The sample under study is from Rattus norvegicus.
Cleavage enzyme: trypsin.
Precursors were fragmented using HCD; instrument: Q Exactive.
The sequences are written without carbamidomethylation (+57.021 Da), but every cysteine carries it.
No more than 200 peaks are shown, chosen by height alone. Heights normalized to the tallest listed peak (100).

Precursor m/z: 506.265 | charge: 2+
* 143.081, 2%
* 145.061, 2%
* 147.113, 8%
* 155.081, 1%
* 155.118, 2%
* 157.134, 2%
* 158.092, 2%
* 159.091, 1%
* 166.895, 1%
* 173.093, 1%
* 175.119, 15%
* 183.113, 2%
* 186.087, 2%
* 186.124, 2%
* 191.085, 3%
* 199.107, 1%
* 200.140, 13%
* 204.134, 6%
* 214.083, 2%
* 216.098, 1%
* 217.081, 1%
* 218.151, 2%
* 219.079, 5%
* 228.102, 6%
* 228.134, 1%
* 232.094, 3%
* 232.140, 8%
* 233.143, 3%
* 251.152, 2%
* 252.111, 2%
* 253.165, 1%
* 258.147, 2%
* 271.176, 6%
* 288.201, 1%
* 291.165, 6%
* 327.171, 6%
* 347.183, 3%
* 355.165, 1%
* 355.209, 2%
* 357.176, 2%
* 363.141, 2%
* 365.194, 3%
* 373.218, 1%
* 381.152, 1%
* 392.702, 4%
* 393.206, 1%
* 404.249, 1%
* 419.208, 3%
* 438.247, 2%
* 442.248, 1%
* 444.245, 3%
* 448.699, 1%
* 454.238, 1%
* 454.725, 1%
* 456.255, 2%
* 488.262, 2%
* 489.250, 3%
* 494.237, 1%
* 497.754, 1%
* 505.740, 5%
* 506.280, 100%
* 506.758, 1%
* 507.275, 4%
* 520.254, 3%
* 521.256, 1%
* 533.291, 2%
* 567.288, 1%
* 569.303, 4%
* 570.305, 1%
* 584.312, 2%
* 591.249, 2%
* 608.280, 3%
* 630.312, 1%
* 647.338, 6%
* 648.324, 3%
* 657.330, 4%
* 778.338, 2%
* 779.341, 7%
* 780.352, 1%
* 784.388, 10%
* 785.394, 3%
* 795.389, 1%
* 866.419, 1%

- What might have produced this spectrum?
  NLHNEISGK (99%)

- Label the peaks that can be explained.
  147.113 (y1), 186.124 (y2-18), 200.140 (a2), 204.134 (y2), 228.134 (b2), 258.147 (y5-18^2), 291.165 (y3), 347.183 (b3-18), 357.176 (internal NEI), 363.141 (internal HNE-18), 365.194 (b3), 381.152 (internal HNE), 392.702 (y7^2), 393.206 (y7^2+i), 404.249 (y4), 494.237 (internal LHNE), 497.754 (parent-17^2), 533.291 (y5), 591.249 (b5-17), 608.280 (b5), 630.312 (y6-17), 647.338 (y6), 784.388 (y7), 785.394 (y7+i)

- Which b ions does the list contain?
  b2, b3 and b5.

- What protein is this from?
  Desmoplakin (Dsp, F1LMV6), residues 939 to 947.